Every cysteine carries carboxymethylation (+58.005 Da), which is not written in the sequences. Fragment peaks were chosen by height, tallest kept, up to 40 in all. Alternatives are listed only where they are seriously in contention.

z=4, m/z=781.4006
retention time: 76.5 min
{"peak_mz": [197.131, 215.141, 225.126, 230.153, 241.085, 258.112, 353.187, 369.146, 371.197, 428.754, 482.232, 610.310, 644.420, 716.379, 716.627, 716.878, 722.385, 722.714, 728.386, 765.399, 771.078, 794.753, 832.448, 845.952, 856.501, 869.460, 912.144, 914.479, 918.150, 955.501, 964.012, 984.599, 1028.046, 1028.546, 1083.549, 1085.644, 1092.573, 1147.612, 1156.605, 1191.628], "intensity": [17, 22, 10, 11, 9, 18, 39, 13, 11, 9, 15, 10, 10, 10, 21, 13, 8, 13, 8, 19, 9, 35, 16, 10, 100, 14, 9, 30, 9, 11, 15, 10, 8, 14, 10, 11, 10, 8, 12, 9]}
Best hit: ELQEQLAQQQVHVEM(+31.99)DVTKPDLTAALR (confidence 35%)
Measured neutral mass: 3121.573 Da
Annotated peaks: [(215.141, "a2"), (225.126, "b2-H2O"), (230.153, "TK internal"), (258.112, "QE internal"), (353.187, "b3-H2O"), (371.197, "b3"), (428.754, "y8 2+"), (482.232, "b4-H2O"), (644.420, "y6"), (716.878, "b12 2+"), (728.386, "y19 3+"), (771.078, "y20 3+"), (794.753, "y21 3+"), (832.448, "y22 3+"), (845.952, "y15 2+"), (856.501, "y8"), (914.479, "y16 2+"), (918.150, "y24 3+"), (955.501, "y17-NH3 2+"), (964.012, "y17 2+"), (984.599, "y9"), (1028.046, "y18 2+"), (1028.546, "y18 2+ isotope"), (1085.644, "y10"), (1191.628, "y21 2+")]

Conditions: Source species: Sus scrofa. Conditions of this sample: material: small intestinal submucosa; treatment: decellularized (commercial). Enzymatic digestion was performed using trypsin. The mass spectrometer used for acquisition was Orbitrap Fusion.